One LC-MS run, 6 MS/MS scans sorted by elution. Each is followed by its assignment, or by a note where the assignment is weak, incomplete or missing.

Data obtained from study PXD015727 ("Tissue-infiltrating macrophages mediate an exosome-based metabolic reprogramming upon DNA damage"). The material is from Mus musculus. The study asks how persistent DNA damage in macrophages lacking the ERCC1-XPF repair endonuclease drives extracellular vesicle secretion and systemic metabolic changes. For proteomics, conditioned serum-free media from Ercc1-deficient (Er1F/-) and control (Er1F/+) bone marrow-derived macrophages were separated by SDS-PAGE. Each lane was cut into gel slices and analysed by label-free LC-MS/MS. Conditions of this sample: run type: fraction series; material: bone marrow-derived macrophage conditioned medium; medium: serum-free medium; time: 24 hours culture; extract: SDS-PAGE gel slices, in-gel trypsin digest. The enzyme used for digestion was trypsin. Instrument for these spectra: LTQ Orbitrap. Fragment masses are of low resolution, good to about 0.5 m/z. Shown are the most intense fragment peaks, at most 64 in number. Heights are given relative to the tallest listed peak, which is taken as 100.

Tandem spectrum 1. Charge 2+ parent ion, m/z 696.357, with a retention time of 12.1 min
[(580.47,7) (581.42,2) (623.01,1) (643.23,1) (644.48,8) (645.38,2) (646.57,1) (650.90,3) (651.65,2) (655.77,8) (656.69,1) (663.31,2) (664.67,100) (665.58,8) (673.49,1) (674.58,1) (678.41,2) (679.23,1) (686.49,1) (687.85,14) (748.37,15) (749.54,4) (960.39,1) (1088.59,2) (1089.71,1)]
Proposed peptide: M(ox)RKPDGSTVTQR
How sure: 0.90
Mods: oxidation on M1 | Theoretical neutral mass: 1390.6987 Da | Explained intensity: 17% | Backbone bonds with an ion: 2 of 11 | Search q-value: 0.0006 | Measured neutral mass: 1390.699 Da | Order taken from the database: M1-R2, K3-D5, G6-R12
Interpreted peaks: y7 = 748.37; b5 = 644.48; y7 iso1 = 749.54; y10 = 1088.59; b5 iso1 = 645.38

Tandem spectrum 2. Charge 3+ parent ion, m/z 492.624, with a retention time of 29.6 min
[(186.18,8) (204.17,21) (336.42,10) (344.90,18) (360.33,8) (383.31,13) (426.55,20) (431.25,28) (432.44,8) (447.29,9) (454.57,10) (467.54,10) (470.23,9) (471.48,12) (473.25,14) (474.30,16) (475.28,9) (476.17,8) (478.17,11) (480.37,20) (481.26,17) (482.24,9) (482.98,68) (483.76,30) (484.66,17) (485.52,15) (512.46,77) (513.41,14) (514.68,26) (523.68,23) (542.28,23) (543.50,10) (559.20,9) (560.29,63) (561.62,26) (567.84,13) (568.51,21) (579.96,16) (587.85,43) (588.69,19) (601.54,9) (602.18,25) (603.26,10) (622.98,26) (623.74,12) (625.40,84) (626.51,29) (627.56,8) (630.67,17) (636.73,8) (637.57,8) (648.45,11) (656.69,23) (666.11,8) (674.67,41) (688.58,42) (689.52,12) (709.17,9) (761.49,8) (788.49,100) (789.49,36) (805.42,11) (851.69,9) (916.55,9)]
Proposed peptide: RLIELYKEAGVGK
How sure: 0.99
Mods: none | Theoretical neutral mass: 1474.8508 Da | Explained intensity: 48% | Backbone bonds with an ion: 8 of 12 | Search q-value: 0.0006 | Measured neutral mass: 1474.850 Da | Order taken from the database: R1-I3, G10-V11, G12-K13
Interpreted peaks: b6 = 788.49; b5 = 625.40; b4 = 512.46; y9++ = 482.98; y6 = 560.29; y7 = 688.58; b6 iso1 = 789.49; b5 iso1 = 626.51; y5 = 431.25; y2 = 204.17; y8++ = 426.55; y7++ = 344.90; b4 iso1 = 513.41; b3 = 383.31; y7 iso1 = 689.52; b7 = 916.55; y2-H2O = 186.18; y5 iso1 = 432.44; y4 = 360.33

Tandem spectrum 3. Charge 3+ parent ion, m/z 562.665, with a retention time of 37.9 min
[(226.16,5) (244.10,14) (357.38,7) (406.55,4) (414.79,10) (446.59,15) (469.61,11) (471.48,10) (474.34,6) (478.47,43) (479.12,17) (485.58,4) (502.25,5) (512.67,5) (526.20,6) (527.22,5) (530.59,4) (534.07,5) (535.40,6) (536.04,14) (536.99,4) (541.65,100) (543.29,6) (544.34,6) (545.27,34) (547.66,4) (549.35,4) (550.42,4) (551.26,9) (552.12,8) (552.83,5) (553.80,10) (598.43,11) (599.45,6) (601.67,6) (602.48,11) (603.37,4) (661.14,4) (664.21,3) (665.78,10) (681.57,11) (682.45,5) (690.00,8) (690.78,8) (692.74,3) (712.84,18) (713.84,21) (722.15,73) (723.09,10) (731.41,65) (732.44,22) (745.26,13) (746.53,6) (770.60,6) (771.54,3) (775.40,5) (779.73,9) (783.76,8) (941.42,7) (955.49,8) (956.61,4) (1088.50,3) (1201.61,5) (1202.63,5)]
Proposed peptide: GRLFQEPLM(ox)LKIPK
How sure: 0.99
Mods: oxidation on M9 | Theoretical neutral mass: 1684.9698 Da | Explained intensity: 53% | Backbone bonds with an ion: 10 of 13 | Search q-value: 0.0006 | Measured neutral mass: 1684.973 Da | Order taken from the database: G1-F4
Interpreted peaks: b12++ = 722.15; b6 = 731.41; y8++ = 478.47; b9++ = 545.27; b6 iso1 = 732.44; b12-H2O++ = 712.84; y2 = 244.10; b9-H2O++ = 536.04; y6 = 745.26; b5 = 602.48; y5 = 598.43; b8++ = 471.48; b11++ = 665.78; b7++ = 414.79; y8 = 955.49; y3 = 357.38; b8 = 941.42; b13++ = 770.60; b4 = 474.34; y2-H2O = 226.16; b10 = 1201.61; b10 iso1 = 1202.63; y8 iso1 = 956.61; b5 iso1 = 603.37; b9 = 1088.50

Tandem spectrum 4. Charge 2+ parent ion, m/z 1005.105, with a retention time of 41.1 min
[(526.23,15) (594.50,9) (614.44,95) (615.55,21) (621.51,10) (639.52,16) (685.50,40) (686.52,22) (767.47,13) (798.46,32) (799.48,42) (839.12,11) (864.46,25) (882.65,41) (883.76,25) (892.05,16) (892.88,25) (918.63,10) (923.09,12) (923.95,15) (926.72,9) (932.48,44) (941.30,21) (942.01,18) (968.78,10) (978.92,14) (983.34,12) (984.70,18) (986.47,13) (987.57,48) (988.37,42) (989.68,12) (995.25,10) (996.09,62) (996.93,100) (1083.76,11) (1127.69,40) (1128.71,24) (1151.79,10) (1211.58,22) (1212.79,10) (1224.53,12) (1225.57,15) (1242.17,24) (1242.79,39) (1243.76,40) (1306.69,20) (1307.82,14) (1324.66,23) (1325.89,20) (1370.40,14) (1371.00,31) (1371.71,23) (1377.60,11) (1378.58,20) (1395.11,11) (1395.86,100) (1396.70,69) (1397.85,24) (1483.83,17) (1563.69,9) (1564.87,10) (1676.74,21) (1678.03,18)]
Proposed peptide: LLGELLKDNSKLAPALSVK
How sure: 0.99
Mods: none | Theoretical neutral mass: 2008.1932 Da | Explained intensity: 54% | Backbone bonds with an ion: 10 of 18 | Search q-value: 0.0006 | Measured neutral mass: 2008.195 Da | Order taken from the database: G3-E4, N9-S10, P14-K19
Interpreted peaks: b13 = 1395.86; y6 = 614.44; b13 iso1 = 1396.70; precursor-H2O++ = 996.09; y15++ = 799.48; b8 = 882.65; y11 = 1127.69; y7 = 685.50; y12 = 1242.79; y8 = 798.46; y13 = 1371.00; b8 iso1 = 883.76; b8-H2O = 864.46; y11 iso1 = 1128.71; b12 = 1324.66; y7 iso1 = 686.52; b11 = 1211.58; y6 iso1 = 615.55; b12-H2O = 1306.69; y14 = 1483.83; y17++ = 892.05; b6 = 639.52; b5 = 526.23; b7 = 767.47; b10 = 1083.76; b6-H2O = 621.51; y9 = 926.72

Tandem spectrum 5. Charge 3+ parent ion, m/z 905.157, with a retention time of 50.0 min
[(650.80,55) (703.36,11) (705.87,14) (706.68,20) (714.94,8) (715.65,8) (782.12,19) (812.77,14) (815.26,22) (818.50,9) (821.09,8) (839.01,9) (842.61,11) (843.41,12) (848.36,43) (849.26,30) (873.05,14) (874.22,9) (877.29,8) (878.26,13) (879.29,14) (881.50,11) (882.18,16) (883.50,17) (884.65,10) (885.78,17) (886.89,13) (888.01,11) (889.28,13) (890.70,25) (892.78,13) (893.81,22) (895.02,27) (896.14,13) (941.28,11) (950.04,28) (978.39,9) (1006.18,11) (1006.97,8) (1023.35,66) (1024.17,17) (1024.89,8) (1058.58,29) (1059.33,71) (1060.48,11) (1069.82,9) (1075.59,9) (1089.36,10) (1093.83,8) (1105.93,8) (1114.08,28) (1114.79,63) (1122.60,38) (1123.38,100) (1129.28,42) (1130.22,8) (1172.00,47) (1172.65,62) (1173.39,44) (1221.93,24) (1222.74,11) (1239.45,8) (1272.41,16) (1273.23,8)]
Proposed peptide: GLTVVQAFQELVEPKKQDAESLQR
How sure: 0.99
Mods: none | Theoretical neutral mass: 2712.4446 Da | Explained intensity: 20% | Backbone bonds with an ion: 10 of 23 | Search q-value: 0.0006 | Measured neutral mass: 2712.449 Da | Order taken from the database: G1-L2, F8-Q9, E10-V12, E13-Q17, A19-R24
Interpreted peaks: y17++ = 1023.35; y20++ = 1172.00; y19++ = 1122.60; y18++ = 1058.58; y21++ = 1221.93; y15++ = 885.78; y22++ = 1272.41; y6 = 703.36; b18++ = 1006.18; y7 = 818.50; y12++ = 714.94

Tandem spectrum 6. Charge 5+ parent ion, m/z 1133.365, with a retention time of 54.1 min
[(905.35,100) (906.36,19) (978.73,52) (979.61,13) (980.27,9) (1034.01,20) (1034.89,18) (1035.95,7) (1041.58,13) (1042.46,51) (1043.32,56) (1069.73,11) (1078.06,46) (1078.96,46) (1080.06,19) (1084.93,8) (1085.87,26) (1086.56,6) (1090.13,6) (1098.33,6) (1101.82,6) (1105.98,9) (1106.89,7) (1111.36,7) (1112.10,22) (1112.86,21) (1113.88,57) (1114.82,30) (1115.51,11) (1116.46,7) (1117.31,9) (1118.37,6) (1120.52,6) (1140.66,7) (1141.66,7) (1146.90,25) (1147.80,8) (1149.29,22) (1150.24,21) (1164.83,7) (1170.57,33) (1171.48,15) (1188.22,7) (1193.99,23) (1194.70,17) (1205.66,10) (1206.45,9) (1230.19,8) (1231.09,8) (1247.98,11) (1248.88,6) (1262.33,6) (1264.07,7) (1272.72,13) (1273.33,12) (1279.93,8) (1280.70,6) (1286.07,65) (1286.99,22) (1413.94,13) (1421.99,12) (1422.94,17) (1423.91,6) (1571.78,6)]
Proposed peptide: unassigned
Measured neutral mass: 5661.789 Da